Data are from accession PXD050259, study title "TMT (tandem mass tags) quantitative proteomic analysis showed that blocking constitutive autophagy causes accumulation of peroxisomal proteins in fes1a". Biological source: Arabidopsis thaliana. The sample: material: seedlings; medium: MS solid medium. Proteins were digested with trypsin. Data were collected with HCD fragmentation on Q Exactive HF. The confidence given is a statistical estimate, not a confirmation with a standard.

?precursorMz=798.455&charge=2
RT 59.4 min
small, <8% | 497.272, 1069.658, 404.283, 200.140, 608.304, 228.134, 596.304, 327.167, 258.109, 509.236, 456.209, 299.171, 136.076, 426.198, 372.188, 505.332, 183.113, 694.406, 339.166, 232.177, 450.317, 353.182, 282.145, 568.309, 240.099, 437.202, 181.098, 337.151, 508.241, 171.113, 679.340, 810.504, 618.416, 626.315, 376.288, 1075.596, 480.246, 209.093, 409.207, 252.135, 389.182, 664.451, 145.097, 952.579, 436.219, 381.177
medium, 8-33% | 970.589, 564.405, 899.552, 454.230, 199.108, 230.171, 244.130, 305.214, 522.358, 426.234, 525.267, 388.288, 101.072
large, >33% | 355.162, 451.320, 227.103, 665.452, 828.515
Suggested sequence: ATPEQVAAYTLK[+304.2071], 99%
Mods: a TMTpro tag on K12
Elemental formula: C66[13C]7H119N15[15N]2O22
Theoretical neutral mass: 1594.8891 Da
Explained intensity: 64%
Bonds covered: 7 of 11
Order taken from the database: A1-Q5
Fragment matches: PEQ internal (355.162); y1 (451.320); y3 (665.452); y4 (828.515); y6 (970.589); y2 (564.405); y5 (899.552); PEQV internal (454.230); whole tag (305.214); PEQVA internal (525.267); immonium Q (101.072); y7 (1069.658); b6-H2O (608.304); PEQVAA internal (596.304); b5-H2O (509.236); TPEQ internal (456.209); QVA internal (299.171); immonium Y (136.076); PEQ-H2O internal (337.151); b7-H2O (679.340); y4-H2O (810.504); b6 (626.315); b3-H2O (252.135); a2 (145.097); y6-H2O (952.579); b4-H2O (381.177)